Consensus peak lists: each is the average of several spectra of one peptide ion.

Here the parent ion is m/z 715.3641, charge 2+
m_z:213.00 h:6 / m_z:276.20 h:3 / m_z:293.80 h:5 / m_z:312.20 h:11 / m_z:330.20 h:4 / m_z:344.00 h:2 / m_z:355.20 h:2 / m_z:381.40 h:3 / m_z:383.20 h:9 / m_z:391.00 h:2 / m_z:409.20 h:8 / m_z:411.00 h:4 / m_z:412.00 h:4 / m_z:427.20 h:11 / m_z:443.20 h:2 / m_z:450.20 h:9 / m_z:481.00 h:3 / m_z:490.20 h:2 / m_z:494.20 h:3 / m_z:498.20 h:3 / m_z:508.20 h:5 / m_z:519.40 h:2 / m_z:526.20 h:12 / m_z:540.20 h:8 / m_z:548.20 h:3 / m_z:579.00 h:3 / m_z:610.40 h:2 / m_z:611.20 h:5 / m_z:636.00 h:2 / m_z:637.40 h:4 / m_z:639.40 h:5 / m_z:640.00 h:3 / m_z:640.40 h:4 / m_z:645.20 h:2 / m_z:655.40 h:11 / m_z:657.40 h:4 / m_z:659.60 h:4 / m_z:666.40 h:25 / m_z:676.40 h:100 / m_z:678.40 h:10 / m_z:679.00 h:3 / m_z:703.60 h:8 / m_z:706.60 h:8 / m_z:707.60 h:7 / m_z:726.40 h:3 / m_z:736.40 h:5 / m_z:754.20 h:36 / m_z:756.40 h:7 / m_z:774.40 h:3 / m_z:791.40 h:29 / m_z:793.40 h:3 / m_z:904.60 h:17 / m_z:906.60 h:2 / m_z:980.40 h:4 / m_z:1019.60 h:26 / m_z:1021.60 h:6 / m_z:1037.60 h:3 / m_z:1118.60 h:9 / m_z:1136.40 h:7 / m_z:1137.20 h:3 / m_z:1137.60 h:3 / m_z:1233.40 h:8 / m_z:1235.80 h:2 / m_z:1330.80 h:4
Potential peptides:
#1 VPDVDIDPEGVFK (confidence 99%)
Modifications: none | Order not shown by the fragments: P8-E9, F12-K13
Peak assignments:
676.40 → y6
754.20 → b7
791.40 → y7
1019.60 → y9
904.60 → y8
526.20 → b5
312.20 → b3
450.20 → y4
1118.60 → y10
383.20 → a4
1233.40 → y11
1136.40 → b11
508.20 → b5-H2O
736.40 → b7-H2O
639.40 → b6
980.40 → b9
1330.80 → y12
498.20 → a5
1037.60 → b10
276.20 → y2-H2O
774.40 → y7-NH3
726.40 → a7

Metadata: Sample species: Danio rerio. The fragments were produced by CID. Fragment masses are of low resolution, good to about 0.5 m/z.